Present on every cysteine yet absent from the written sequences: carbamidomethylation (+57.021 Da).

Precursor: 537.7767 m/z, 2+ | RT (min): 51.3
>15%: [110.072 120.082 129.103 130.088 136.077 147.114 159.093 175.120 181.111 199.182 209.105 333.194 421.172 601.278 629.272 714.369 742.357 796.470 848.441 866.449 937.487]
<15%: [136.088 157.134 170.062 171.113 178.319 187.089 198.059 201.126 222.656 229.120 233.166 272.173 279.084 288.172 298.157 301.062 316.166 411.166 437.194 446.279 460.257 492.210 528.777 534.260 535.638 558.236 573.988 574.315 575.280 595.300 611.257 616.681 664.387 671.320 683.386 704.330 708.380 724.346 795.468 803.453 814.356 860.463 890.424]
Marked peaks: 110.07 -> Imm-H | 120.08 -> Imm-F | 129.10 -> y1-H2O | 130.09 -> y1-NH3 | 147.11 -> y1 | 159.09 -> Imm-W | 181.11 -> a2 | 209.11 -> b2 | 316.17 -> y2-NH3 | 333.19 -> y2 | 411.17 -> b4 | 421.17 -> internal ASDF | 446.28 -> y3 | 558.24 -> b5 | 601.28 -> a6 | 611.26 -> b6-H2O | 629.27 -> b6 | 664.39 -> y5 | 724.35 -> b7-H2O | 742.36 -> b7 | 848.44 -> y7-H2O | 866.45 -> y7 | 937.49 -> y8
Matches:
#1 HASDFALWK [99%]
PTMs: none
Formula: C51H71N13O13
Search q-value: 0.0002
Protein match: Probable cysteine--tRNA ligase, mitochondrial (CARS2, Q9HA77)
Precursor neutral mass: 1073.539 Da
Order taken from the database: S3-D4

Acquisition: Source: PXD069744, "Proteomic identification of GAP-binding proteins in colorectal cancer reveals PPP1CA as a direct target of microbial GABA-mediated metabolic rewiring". The sample was prepared from Homo sapiens. Experimental condition: strain: RKO; material: cell lysate; health: colorectal cancer; treatment: glyceraldehyde 3-phosphate. The peptides result from digestion with trypsin. Instrument: Orbitrap Fusion Lumos, HCD.